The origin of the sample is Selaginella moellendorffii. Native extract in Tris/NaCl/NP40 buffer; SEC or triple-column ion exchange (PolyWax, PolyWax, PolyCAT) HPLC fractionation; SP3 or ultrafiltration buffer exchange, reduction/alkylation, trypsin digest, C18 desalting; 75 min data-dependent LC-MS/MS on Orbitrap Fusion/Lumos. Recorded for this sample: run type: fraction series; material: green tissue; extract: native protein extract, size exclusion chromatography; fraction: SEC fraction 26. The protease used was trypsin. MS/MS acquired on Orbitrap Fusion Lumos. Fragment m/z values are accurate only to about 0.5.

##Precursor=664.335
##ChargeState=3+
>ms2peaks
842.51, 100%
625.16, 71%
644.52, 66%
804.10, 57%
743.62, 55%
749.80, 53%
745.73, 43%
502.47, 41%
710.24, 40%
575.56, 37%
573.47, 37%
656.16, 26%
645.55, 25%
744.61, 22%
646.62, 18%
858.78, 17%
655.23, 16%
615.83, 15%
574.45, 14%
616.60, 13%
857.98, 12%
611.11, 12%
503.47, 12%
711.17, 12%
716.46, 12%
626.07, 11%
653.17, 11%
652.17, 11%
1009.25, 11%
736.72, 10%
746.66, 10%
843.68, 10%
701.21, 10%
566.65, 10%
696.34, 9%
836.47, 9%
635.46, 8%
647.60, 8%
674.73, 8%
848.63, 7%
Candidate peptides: {"FEDDKEGSLQVVAAPMVR": "probable, 90%"}
Molecular formula: C86H139N23O29S
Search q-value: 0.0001
Precursor neutral mass: 1989.983 Da
Assignments:
502.47: y4
503.47: y4 isotope
573.47: y5
574.45: y5 isotope
575.56: b10++
625.16: b11++
635.46: b5
644.52: y6
645.55: y6 isotope
674.73: b12++
701.21: b13-H2O++
710.24: b13++
736.72: b14-H2O++
743.62: y7
744.61: y7 isotope
745.73: b14++
842.51: y8
843.68: y8 isotope
857.98: y16++